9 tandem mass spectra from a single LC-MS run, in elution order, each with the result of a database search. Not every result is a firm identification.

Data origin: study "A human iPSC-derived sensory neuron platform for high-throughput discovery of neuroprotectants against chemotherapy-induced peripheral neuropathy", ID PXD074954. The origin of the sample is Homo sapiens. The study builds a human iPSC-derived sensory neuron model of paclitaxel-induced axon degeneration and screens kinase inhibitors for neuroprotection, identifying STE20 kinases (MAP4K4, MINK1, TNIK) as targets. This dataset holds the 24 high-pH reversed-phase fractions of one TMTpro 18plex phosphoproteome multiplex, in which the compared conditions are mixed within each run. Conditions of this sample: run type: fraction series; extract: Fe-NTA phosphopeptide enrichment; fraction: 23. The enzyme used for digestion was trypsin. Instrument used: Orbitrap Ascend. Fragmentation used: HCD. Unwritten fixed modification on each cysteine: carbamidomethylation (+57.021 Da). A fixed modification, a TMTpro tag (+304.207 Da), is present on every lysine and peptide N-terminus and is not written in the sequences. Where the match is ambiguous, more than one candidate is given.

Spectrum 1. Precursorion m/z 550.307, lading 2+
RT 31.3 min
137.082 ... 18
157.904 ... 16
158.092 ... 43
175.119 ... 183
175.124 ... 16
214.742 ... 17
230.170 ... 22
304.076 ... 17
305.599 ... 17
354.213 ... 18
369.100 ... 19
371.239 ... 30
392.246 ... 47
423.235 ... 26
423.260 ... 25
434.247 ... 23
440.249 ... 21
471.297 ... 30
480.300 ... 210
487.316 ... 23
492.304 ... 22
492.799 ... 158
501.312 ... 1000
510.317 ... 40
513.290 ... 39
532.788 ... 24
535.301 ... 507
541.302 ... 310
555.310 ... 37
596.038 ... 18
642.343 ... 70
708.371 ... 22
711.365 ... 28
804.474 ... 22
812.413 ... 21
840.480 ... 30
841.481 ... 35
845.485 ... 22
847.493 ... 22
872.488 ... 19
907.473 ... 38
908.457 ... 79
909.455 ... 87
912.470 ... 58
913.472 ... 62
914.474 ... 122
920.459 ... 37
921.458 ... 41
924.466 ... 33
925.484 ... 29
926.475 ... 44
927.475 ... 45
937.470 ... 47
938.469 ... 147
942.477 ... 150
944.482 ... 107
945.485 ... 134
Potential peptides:
* SYSST[Dehydrated]LR: 0.65
* another sequence or form: 0.35
Interpreted peaks:
137.082 ... 18 none
157.904 ... 16 none
158.092 ... 43 y1-17
175.119 ... 183 y1
175.124 ... 16 none
214.742 ... 17 none
230.170 ... 22 none
304.076 ... 17 none
305.599 ... 17 none
354.213 ... 18 y3-17
369.100 ... 19 none
371.239 ... 30 y3
392.246 ... 47 b1
423.235 ... 26 none
423.260 ... 25 none
434.247 ... 23 none
440.249 ... 21 none
471.297 ... 30 none
480.300 ... 210 none
487.316 ... 23 none
492.304 ... 22 none
492.799 ... 158 none
501.312 ... 1000 none
510.317 ... 40 none
513.290 ... 39 none
532.788 ... 24 none
535.301 ... 507 none
541.302 ... 310 precursor-18^2
555.310 ... 37 b2
596.038 ... 18 none
642.343 ... 70 b3
708.371 ... 22 y6
711.365 ... 28 b4-18
804.474 ... 22 none
812.413 ... 21 b5
840.480 ... 30 none
841.481 ... 35 none
845.485 ... 22 none
847.493 ... 22 none
872.488 ... 19 none
907.473 ... 38 b6-18
908.457 ... 79 none
909.455 ... 87 none
912.470 ... 58 none
913.472 ... 62 none
914.474 ... 122 none
920.459 ... 37 none
921.458 ... 41 none
924.466 ... 33 none
925.484 ... 29 b6
926.475 ... 44 none
927.475 ... 45 none
937.470 ... 47 none
938.469 ... 147 none
942.477 ... 150 none
944.482 ... 107 none
945.485 ... 134 none

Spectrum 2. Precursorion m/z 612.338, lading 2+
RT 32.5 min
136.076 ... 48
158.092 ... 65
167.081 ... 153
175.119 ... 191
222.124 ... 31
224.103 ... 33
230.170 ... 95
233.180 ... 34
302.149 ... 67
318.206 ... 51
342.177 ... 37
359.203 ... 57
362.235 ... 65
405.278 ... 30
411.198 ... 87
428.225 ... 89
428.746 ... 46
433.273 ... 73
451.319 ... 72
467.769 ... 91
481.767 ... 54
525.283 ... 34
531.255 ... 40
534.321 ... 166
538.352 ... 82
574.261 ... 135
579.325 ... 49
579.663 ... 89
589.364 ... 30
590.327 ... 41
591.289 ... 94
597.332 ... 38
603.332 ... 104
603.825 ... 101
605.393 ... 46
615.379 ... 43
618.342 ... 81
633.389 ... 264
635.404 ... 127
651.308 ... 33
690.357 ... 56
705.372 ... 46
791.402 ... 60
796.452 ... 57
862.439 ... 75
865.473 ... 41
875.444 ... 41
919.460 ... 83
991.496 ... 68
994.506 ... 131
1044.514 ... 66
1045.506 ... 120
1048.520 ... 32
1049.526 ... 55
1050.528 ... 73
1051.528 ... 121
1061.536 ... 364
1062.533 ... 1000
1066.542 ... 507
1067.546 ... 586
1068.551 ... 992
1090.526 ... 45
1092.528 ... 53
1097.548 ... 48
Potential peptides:
* GATVYS[Dehydrated]PSR: 0.90
Modifications: dehydration on S6 | Species: Homo sapiens
Interpreted peaks:
136.076 ... 48 imm(Y)
158.092 ... 65 y1-17
167.081 ... 153 none
175.119 ... 191 y1
222.124 ... 31 none
224.103 ... 33 none
230.170 ... 95 none
233.180 ... 34 none
302.149 ... 67 none
318.206 ... 51 none
342.177 ... 37 y3-17
359.203 ... 57 y3
362.235 ... 65 b1
405.278 ... 30 a2
411.198 ... 87 y4-17
428.225 ... 89 y4
428.746 ... 46 none
433.273 ... 73 b2
451.319 ... 72 none
467.769 ... 91 none
481.767 ... 54 none
525.283 ... 34 none
531.255 ... 40 none
534.321 ... 166 b3
538.352 ... 82 none
574.261 ... 135 y5-17
579.325 ... 49 none
579.663 ... 89 none
589.364 ... 30 none
590.327 ... 41 none
591.289 ... 94 y5
597.332 ... 38 none
603.332 ... 104 precursor-18^2
603.825 ... 101 precursor-17^2
605.393 ... 46 a4
615.379 ... 43 b4-18
618.342 ... 81 none
633.389 ... 264 b4
635.404 ... 127 none
651.308 ... 33 none
690.357 ... 56 y6
705.372 ... 46 none
791.402 ... 60 y7
796.452 ... 57 b5
862.439 ... 75 y8
865.473 ... 41 b6
875.444 ... 41 none
919.460 ... 83 none
991.496 ... 68 none
994.506 ... 131 none
1044.514 ... 66 none
1045.506 ... 120 none
1048.520 ... 32 none
1049.526 ... 55 none
1050.528 ... 73 none
1051.528 ... 121 none
1061.536 ... 364 none
1062.533 ... 1000 none
1066.542 ... 507 none
1067.546 ... 586 none
1068.551 ... 992 none
1090.526 ... 45 none
1092.528 ... 53 none
1097.548 ... 48 none

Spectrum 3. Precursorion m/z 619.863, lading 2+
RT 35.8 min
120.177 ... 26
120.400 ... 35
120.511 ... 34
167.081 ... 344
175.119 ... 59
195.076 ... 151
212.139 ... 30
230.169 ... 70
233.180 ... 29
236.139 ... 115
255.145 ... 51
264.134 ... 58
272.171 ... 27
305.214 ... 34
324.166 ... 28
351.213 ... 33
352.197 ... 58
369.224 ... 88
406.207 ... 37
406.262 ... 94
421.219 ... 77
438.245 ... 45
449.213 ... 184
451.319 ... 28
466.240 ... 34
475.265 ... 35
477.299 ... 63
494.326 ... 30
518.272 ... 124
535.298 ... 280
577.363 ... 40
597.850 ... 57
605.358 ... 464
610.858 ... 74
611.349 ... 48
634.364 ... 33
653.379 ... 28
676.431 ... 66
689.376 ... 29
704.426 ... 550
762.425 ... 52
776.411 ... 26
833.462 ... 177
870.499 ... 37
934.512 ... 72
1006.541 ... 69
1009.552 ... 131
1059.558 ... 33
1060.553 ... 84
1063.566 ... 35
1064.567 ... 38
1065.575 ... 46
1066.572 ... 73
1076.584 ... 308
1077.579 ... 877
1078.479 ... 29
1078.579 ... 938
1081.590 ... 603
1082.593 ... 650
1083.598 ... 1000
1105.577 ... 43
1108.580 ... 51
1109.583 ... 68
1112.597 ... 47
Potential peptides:
* TAQVPS[Dehydrated]PPR: 0.90
Modifications: dehydration on S6 | Species: Homo sapiens
Interpreted peaks:
120.177 ... 26 none
120.400 ... 35 none
120.511 ... 34 none
167.081 ... 344 none
175.119 ... 59 y1
195.076 ... 151 none
212.139 ... 30 none
230.169 ... 70 none
233.180 ... 29 none
236.139 ... 115 none
255.145 ... 51 y2-17
264.134 ... 58 int. PS[Dehydrated]P
272.171 ... 27 y2
305.214 ... 34 intact tag
324.166 ... 28 none
351.213 ... 33 y3-18
352.197 ... 58 y3-17
369.224 ... 88 y3
406.207 ... 37 none
406.262 ... 94 b1
421.219 ... 77 y4-17
438.245 ... 45 y4
449.213 ... 184 none
451.319 ... 28 none
466.240 ... 34 none
475.265 ... 35 none
477.299 ... 63 b2
494.326 ... 30 none
518.272 ... 124 y5-17
535.298 ... 280 y5
577.363 ... 40 a3
597.850 ... 57 none
605.358 ... 464 b3
610.858 ... 74 precursor-18^2
611.349 ... 48 precursor-17^2
634.364 ... 33 y6
653.379 ... 28 none
676.431 ... 66 a4
689.376 ... 29 none
704.426 ... 550 b4
762.425 ... 52 y7
776.411 ... 26 none
833.462 ... 177 y8
870.499 ... 37 b6
934.512 ... 72 none
1006.541 ... 69 none
1009.552 ... 131 none
1059.558 ... 33 none
1060.553 ... 84 none
1063.566 ... 35 none
1064.567 ... 38 none
1065.575 ... 46 none
1066.572 ... 73 none
1076.584 ... 308 none
1077.579 ... 877 none
1078.479 ... 29 none
1078.579 ... 938 none
1081.590 ... 603 none
1082.593 ... 650 none
1083.598 ... 1000 none
1105.577 ... 43 none
1108.580 ... 51 none
1109.583 ... 68 none
1112.597 ... 47 none

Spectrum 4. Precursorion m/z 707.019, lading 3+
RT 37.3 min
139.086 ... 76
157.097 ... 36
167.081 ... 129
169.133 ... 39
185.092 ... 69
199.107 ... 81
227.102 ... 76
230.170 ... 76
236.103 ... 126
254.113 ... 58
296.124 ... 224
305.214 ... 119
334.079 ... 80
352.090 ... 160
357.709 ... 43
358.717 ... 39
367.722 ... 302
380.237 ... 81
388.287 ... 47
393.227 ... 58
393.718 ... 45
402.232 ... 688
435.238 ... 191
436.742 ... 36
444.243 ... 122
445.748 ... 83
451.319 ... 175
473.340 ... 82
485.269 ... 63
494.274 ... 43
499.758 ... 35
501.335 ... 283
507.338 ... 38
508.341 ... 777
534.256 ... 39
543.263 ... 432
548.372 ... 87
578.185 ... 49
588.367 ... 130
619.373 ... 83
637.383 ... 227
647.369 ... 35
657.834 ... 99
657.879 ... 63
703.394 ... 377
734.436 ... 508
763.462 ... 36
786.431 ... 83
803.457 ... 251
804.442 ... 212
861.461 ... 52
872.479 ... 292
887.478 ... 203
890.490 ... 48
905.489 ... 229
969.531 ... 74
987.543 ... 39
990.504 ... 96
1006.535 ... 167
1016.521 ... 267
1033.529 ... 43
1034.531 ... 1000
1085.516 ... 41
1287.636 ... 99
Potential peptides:
* PVSDTTEPSS[Phospho]PEGK: 0.95
Modifications: phosphorylation on S10
Interpreted peaks:
139.086 ... 76 none
157.097 ... 36 int. PS-28
167.081 ... 129 int. PS-18
169.133 ... 39 none
185.092 ... 69 int. PS
199.107 ... 81 int. EP-28
227.102 ... 76 int. EP
230.170 ... 76 none
236.103 ... 126 none
254.113 ... 58 none
296.124 ... 224 none
305.214 ... 119 intact tag
334.079 ... 80 int. PSS[Phospho]-18
352.090 ... 160 int. PSS[Phospho]
357.709 ... 43 none
358.717 ... 39 y4-18^2
367.722 ... 302 y4^2
380.237 ... 81 none
388.287 ... 47 none
393.227 ... 58 none
393.718 ... 45 none
402.232 ... 688 y5-98^2
435.238 ... 191 none
436.742 ... 36 none
444.243 ... 122 none
445.748 ... 83 y6-98^2
451.319 ... 175 y1
473.340 ... 82 a2
485.269 ... 63 none
494.274 ... 43 y7-98^2
499.758 ... 35 none
501.335 ... 283 b2
507.338 ... 38 none
508.341 ... 777 y2
534.256 ... 39 y7-18^2
543.263 ... 432 y7^2
548.372 ... 87 none
578.185 ... 49 int. PSS[Phospho]PE
588.367 ... 130 b3
619.373 ... 83 y3-18
637.383 ... 227 y3
647.369 ... 35 none
657.834 ... 99 none
657.879 ... 63 none
703.394 ... 377 b4
734.436 ... 508 y4
763.462 ... 36 none
786.431 ... 83 b5-18
803.457 ... 251 y5-98
804.442 ... 212 b5
861.461 ... 52 none
872.479 ... 292 none
887.478 ... 203 b6-18
890.490 ... 48 y6-98
905.489 ... 229 b6
969.531 ... 74 none
987.543 ... 39 y7-98
990.504 ... 96 none
1006.535 ... 167 a7
1016.521 ... 267 b7-18
1033.529 ... 43 none
1034.531 ... 1000 b7
1085.516 ... 41 y7
1287.636 ... 99 b10-98

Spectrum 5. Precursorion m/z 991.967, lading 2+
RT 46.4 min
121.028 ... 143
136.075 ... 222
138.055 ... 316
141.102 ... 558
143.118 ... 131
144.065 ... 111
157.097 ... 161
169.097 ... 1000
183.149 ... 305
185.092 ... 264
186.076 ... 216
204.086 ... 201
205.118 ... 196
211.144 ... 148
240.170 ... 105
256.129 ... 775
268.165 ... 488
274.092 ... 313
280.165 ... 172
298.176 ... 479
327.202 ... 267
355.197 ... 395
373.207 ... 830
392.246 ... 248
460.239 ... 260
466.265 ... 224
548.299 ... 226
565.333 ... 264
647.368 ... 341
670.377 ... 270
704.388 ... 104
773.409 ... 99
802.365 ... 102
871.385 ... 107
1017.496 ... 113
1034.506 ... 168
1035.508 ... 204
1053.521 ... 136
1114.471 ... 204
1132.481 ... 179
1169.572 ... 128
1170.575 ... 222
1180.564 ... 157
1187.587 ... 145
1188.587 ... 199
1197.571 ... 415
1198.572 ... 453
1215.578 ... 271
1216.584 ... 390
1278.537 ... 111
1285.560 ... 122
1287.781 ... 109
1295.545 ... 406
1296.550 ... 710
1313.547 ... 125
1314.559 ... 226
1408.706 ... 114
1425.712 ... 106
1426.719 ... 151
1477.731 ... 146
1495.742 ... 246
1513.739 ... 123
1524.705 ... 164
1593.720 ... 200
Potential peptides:
* SSS[Phospho]VGSSSSYPISPAVS: 0.60
* SS[Phospho]SVGSSSSYPISPAVS: 0.40
The site of the modification is ambiguous.
Species: Homo sapiens
Interpreted peaks for the first candidate:
121.028 ... 143 none
136.075 ... 222 imm(Y)
138.055 ... 316 none
141.102 ... 558 none
143.118 ... 131 none
144.065 ... 111 none
157.097 ... 161 none
169.097 ... 1000 none
183.149 ... 305 none
185.092 ... 264 none
186.076 ... 216 none
204.086 ... 201 none
205.118 ... 196 y2
211.144 ... 148 none
240.170 ... 105 none
256.129 ... 775 int. SPA
268.165 ... 488 int. PAV
274.092 ... 313 none
280.165 ... 172 int. PIS-18
298.176 ... 479 int. PIS
327.202 ... 267 none
355.197 ... 395 y4-18
373.207 ... 830 y4
392.246 ... 248 b1
460.239 ... 260 y5
466.265 ... 224 int. PISPA
548.299 ... 226 b3-98
565.333 ... 264 int. PISPAV
647.368 ... 341 b4-98
670.377 ... 270 y7
704.388 ... 104 b5-98
773.409 ... 99 none
802.365 ... 102 b5
871.385 ... 107 b6-18
1017.496 ... 113 none
1034.506 ... 168 none
1035.508 ... 204 none
1053.521 ... 136 none
1114.471 ... 204 none
1132.481 ... 179 b9-18
1169.572 ... 128 none
1170.575 ... 222 none
1180.564 ... 157 none
1187.587 ... 145 none
1188.587 ... 199 none
1197.571 ... 415 none
1198.572 ... 453 none
1215.578 ... 271 b10-98
1216.584 ... 390 b10-98 isotope
1278.537 ... 111 none
1285.560 ... 122 a10
1287.781 ... 109 none
1295.545 ... 406 b10-18
1296.550 ... 710 none
1313.547 ... 125 b10
1314.559 ... 226 none
1408.706 ... 114 none
1425.712 ... 106 b12-98
1426.719 ... 151 b12-98 isotope
1477.731 ... 146 none
1495.742 ... 246 none
1513.739 ... 123 none
1524.705 ... 164 none
1593.720 ... 200 none

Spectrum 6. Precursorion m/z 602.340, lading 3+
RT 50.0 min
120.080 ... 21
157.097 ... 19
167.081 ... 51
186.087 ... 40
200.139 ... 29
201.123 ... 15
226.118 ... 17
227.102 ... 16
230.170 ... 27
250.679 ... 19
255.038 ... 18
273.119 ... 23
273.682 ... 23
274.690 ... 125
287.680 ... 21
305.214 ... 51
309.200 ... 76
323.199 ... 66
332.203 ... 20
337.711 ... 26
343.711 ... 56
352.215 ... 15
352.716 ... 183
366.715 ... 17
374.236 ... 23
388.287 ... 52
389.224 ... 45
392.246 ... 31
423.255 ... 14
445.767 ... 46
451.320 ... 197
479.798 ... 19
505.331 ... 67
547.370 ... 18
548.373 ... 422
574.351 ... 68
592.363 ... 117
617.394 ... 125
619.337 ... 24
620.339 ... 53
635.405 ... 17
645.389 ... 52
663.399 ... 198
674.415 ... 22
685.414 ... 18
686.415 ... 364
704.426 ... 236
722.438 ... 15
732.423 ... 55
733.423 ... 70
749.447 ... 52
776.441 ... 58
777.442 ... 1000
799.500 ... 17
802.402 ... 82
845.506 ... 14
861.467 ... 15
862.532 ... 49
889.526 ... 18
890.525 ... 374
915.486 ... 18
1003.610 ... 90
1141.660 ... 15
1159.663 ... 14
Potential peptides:
* SLSANIISS[Phospho]PK: 0.95
Modifications: phosphorylation on S9 | Species: Homo sapiens
Interpreted peaks:
120.080 ... 21 none
157.097 ... 19 none
167.081 ... 51 none
186.087 ... 40 int. AN
200.139 ... 29 none
201.123 ... 15 int. LS
226.118 ... 17 none
227.102 ... 16 none
230.170 ... 27 none
250.679 ... 19 none
255.038 ... 18 int. SS[Phospho]
273.119 ... 23 int. SAN
273.682 ... 23 none
274.690 ... 125 y2^2
287.680 ... 21 none
305.214 ... 51 intact tag
309.200 ... 76 y3-98^2
323.199 ... 66 none
332.203 ... 20 none
337.711 ... 26 none
343.711 ... 56 none
352.215 ... 15 none
352.716 ... 183 y4-98^2
366.715 ... 17 none
374.236 ... 23 none
388.287 ... 52 none
389.224 ... 45 none
392.246 ... 31 b1
423.255 ... 14 none
445.767 ... 46 none
451.320 ... 197 y1
479.798 ... 19 none
505.331 ... 67 b2
547.370 ... 18 none
548.373 ... 422 y2
574.351 ... 68 b3-18
592.363 ... 117 b3
617.394 ... 125 y3-98
619.337 ... 24 none
620.339 ... 53 none
635.405 ... 17 a4
645.389 ... 52 b4-18
663.399 ... 198 b4
674.415 ... 22 none
685.414 ... 18 none
686.415 ... 364 none
704.426 ... 236 y4-98
722.438 ... 15 none
732.423 ... 55 none
733.423 ... 70 none
749.447 ... 52 a5
776.441 ... 58 none
777.442 ... 1000 b5
799.500 ... 17 none
802.402 ... 82 y4
845.506 ... 14 none
861.467 ... 15 none
862.532 ... 49 a6
889.526 ... 18 none
890.525 ... 374 b6
915.486 ... 18 y5
1003.610 ... 90 b7
1141.660 ... 15 none
1159.663 ... 14 b9-98

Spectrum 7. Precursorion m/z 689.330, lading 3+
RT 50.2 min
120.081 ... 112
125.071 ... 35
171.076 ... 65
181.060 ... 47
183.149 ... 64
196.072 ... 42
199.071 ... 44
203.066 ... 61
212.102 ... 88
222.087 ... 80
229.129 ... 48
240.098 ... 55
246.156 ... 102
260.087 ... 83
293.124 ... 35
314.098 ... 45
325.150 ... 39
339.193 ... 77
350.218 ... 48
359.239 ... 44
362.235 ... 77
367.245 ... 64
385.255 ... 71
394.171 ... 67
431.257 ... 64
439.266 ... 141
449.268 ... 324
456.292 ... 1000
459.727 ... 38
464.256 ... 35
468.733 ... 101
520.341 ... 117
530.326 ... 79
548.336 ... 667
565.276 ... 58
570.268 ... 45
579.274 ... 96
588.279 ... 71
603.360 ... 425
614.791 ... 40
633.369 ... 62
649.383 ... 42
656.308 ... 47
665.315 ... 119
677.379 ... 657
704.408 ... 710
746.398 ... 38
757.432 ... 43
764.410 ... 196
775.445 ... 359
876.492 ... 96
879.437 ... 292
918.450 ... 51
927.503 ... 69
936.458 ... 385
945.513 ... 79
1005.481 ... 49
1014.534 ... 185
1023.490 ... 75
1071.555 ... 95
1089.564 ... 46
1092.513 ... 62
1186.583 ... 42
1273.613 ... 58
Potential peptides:
* GSVESN[Deamidated]GSS[Phospho]TATFPLRA: 0.90
Modifications: deamidation on N6 and phosphorylation on S9 | Species: Homo sapiens
Interpreted peaks:
120.081 ... 112 imm(F)
125.071 ... 35 none
171.076 ... 65 none
181.060 ... 47 none
183.149 ... 64 none
196.072 ... 42 none
199.071 ... 44 none
203.066 ... 61 int. SN[Deamidated]
212.102 ... 88 none
222.087 ... 80 none
229.129 ... 48 y2-17
240.098 ... 55 none
246.156 ... 102 y2
260.087 ... 83 int. SN[Deamidated]G
293.124 ... 35 none
314.098 ... 45 none
325.150 ... 39 none
339.193 ... 77 none
350.218 ... 48 none
359.239 ... 44 y3
362.235 ... 77 b1
367.245 ... 64 int. PLR
385.255 ... 71 none
394.171 ... 67 none
431.257 ... 64 b2-18
439.266 ... 141 y4-17
449.268 ... 324 b2
456.292 ... 1000 y4
459.727 ... 38 none
464.256 ... 35 none
468.733 ... 101 none
520.341 ... 117 a3
530.326 ... 79 b3-18
548.336 ... 667 b3
565.276 ... 58 none
570.268 ... 45 none
579.274 ... 96 none
588.279 ... 71 none
603.360 ... 425 y5
614.791 ... 40 none
633.369 ... 62 none
649.383 ... 42 a4
656.308 ... 47 none
665.315 ... 119 none
677.379 ... 657 b4
704.408 ... 710 y6
746.398 ... 38 b5-18
757.432 ... 43 y7-18
764.410 ... 196 b5
775.445 ... 359 y7
876.492 ... 96 y8
879.437 ... 292 b6
918.450 ... 51 b7-18
927.503 ... 69 none
936.458 ... 385 b7
945.513 ... 79 y9-98
1005.481 ... 49 b8-18
1014.534 ... 185 none
1023.490 ... 75 b8
1071.555 ... 95 none
1089.564 ... 46 y11-98
1092.513 ... 62 b9-98
1186.583 ... 42 none
1273.613 ... 58 none

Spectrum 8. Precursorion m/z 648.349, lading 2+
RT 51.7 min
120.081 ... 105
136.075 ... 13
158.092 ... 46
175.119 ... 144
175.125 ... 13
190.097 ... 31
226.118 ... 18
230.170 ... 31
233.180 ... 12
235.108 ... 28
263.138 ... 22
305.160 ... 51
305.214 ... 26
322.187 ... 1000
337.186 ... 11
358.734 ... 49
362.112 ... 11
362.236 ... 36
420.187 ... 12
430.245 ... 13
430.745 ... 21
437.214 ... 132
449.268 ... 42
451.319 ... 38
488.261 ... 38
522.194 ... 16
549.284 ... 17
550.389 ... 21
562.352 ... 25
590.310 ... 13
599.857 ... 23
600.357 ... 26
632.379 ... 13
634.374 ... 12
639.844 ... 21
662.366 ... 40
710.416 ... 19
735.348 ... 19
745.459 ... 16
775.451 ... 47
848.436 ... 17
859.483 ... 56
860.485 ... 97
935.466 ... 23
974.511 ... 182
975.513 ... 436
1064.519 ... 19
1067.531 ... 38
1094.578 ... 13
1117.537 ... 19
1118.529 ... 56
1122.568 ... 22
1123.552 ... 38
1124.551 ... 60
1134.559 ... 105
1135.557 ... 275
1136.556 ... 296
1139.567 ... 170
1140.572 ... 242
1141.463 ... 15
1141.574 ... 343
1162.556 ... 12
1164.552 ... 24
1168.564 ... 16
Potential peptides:
* GSLS[Dehydrated]LDDFR: 0.80
* GSLSLD[Dehydrated]DFR: 0.05
The site of the modification is ambiguous.
Species: Homo sapiens
Interpreted peaks for the first candidate:
120.081 ... 105 imm(F)
136.075 ... 13 none
158.092 ... 46 y1-17
175.119 ... 144 y1
175.125 ... 13 none
190.097 ... 31 none
226.118 ... 18 none
230.170 ... 31 none
233.180 ... 12 none
235.108 ... 28 none
263.138 ... 22 none
305.160 ... 51 y2-17
305.214 ... 26 intact tag
322.187 ... 1000 y2
337.186 ... 11 none
358.734 ... 49 none
362.112 ... 11 none
362.236 ... 36 b1
420.187 ... 12 y3-17
430.245 ... 13 none
430.745 ... 21 none
437.214 ... 132 y3
449.268 ... 42 b2
451.319 ... 38 none
488.261 ... 38 none
522.194 ... 16 none
549.284 ... 17 none
550.389 ... 21 none
562.352 ... 25 b3
590.310 ... 13 none
599.857 ... 23 none
600.357 ... 26 none
632.379 ... 13 none
634.374 ... 12 none
639.844 ... 21 none
662.366 ... 40 none
710.416 ... 19 none
735.348 ... 19 none
745.459 ... 16 none
775.451 ... 47 none
848.436 ... 17 none
859.483 ... 56 b6
860.485 ... 97 none
935.466 ... 23 none
974.511 ... 182 b7
975.513 ... 436 none
1064.519 ... 19 none
1067.531 ... 38 none
1094.578 ... 13 none
1117.537 ... 19 none
1118.529 ... 56 none
1122.568 ... 22 none
1123.552 ... 38 none
1124.551 ... 60 none
1134.559 ... 105 none
1135.557 ... 275 none
1136.556 ... 296 none
1139.567 ... 170 none
1140.572 ... 242 none
1141.463 ... 15 none
1141.574 ... 343 none
1162.556 ... 12 none
1164.552 ... 24 none
1168.564 ... 16 none

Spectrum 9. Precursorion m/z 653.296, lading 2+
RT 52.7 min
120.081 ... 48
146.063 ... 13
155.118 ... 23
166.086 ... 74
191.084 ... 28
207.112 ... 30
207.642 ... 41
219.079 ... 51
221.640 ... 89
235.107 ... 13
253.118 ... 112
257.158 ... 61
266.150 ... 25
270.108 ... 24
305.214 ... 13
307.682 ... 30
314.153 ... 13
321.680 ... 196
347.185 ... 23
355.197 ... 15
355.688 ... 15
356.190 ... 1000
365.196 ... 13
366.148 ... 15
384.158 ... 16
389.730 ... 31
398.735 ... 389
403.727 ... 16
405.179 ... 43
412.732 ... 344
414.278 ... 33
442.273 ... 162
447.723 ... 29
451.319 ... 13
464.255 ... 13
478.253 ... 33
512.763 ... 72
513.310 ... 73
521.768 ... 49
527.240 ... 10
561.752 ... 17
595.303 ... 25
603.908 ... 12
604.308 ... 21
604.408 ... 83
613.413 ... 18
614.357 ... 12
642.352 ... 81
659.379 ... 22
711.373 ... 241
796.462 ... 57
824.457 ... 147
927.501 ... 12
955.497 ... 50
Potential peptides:
* HAES[Phospho]IMSF: 0.99
Modifications: phosphorylation on S4 | Species: Homo sapiens
Interpreted peaks:
120.081 ... 48 imm(F)
146.063 ... 13 none
155.118 ... 23 none
166.086 ... 74 y1
191.084 ... 28 int. MS-28
207.112 ... 30 none
207.642 ... 41 none
219.079 ... 51 int. MS
221.640 ... 89 none
235.107 ... 13 y2-18
253.118 ... 112 y2
257.158 ... 61 none
266.150 ... 25 none
270.108 ... 24 none
305.214 ... 13 intact tag
307.682 ... 30 none
314.153 ... 13 none
321.680 ... 196 none
347.185 ... 23 none
355.197 ... 15 none
355.688 ... 15 none
356.190 ... 1000 b4-98^2
365.196 ... 13 none
366.148 ... 15 y3-18
384.158 ... 16 y3
389.730 ... 31 none
398.735 ... 389 none
403.727 ... 16 none
405.179 ... 43 b4^2
412.732 ... 344 b5-98^2
414.278 ... 33 a1
442.273 ... 162 b1
447.723 ... 29 none
451.319 ... 13 none
464.255 ... 13 none
478.253 ... 33 b6-98^2
512.763 ... 72 none
513.310 ... 73 b2
521.768 ... 49 b7-98^2
527.240 ... 10 b6^2
561.752 ... 17 b7-18^2
595.303 ... 25 none
603.908 ... 12 none
604.308 ... 21 precursor-98^2
604.408 ... 83 none
613.413 ... 18 none
614.357 ... 12 a3
642.352 ... 81 b3
659.379 ... 22 none
711.373 ... 241 b4-98
796.462 ... 57 none
824.457 ... 147 b5-98
927.501 ... 12 none
955.497 ... 50 b6-98